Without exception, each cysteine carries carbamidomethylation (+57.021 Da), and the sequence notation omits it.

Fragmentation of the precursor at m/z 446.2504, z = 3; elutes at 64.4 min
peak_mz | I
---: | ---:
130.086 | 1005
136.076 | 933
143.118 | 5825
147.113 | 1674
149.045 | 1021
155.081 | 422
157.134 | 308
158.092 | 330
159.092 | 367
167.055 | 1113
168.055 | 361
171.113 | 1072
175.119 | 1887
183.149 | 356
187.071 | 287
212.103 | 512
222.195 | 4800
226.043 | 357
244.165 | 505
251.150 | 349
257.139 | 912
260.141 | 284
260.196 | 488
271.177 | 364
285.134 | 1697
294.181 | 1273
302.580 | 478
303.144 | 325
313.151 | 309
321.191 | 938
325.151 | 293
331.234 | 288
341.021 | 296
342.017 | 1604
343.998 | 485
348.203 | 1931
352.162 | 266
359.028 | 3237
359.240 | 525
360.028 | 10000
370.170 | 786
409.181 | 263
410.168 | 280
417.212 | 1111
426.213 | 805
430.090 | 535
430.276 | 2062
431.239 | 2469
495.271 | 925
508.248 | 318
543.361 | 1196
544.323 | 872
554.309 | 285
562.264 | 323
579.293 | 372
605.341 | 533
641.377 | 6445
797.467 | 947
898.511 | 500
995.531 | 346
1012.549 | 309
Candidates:
* GIGPNTGVPLHFK (prob. 0.99)
Elemental formula: C62H97N17O16; Bond coverage: 9 of 12; Protein: peptidylprolyl isomerase (KK1_020560, A0A151UAH7); Species: Cajanus cajan; Precursor neutral mass: 1335.729 Da; Order not fixed by the main ion series: G1-I2, G3-P4, G7-V8
Assignments: y5+ = 641.377, a2+ = 143.118, y3+ = 431.239, internal PLH = 348.203, y1+ = 147.113, y2+ = 294.181, b2+ = 171.113, y1-NH3+ = 130.086, y7+ = 797.467, y5++ = 321.191, internal PLHF = 495.271, y4+ = 544.323, internal GPNT = 370.170, y8+ = 898.511, b7-H2O+ = 579.293, y9-NH3+ = 995.531, internal PNT = 313.151, y9+ = 1012.549

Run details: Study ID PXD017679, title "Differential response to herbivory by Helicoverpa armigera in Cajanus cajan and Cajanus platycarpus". Sample origin: Cajanus cajan. Experimental condition: material: leaf. Protein digestion was performed with trypsin. The mass spectrometer was Q Exactive HF.